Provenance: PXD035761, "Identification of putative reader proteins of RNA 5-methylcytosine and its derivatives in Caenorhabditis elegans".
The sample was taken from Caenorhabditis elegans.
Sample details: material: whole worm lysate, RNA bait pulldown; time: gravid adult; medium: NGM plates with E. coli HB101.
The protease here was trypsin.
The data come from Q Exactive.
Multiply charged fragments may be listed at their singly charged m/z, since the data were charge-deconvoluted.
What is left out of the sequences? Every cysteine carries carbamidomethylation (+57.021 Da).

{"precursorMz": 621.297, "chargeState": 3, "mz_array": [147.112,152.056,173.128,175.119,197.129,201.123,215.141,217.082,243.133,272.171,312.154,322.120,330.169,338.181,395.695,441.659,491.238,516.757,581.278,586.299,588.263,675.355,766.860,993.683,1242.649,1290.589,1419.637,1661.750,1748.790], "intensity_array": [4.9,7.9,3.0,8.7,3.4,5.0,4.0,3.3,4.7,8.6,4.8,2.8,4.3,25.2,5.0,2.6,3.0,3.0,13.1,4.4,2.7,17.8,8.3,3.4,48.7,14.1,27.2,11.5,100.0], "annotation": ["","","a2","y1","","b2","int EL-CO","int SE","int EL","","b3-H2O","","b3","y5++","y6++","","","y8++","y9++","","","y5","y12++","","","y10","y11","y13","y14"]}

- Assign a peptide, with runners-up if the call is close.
  ISELEEELEN(deam)ERQSR
Chance of being right: 0.99